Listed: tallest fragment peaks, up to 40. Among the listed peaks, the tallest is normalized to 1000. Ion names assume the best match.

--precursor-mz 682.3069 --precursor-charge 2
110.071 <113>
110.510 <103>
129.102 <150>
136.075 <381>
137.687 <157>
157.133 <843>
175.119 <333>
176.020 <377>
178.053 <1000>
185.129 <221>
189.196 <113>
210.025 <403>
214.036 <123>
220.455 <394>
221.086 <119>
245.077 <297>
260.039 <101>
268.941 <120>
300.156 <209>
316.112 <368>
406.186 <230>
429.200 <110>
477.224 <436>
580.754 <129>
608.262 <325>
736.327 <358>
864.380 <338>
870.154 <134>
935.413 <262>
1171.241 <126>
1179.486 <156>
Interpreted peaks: y1 at 175.12, y3 at 406.19, y4 at 477.22, y5 at 608.26, y6 at 736.33, y7 at 864.38, y8 at 935.41, y10 at 1179.49, b2 at 185.13, b3 at 300.16, b4 at 429.20, a2 at 157.13, DE internal at 245.08, DEA internal at 316.11
Best match: AIDEAQQMAGC[Propionamide]R - likely
Neutral mass: 1362.599 Da

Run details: Digestion: trypsin. Instrument = Orbitrap Fusion. Note that fragments of known charge are reported as if singly charged.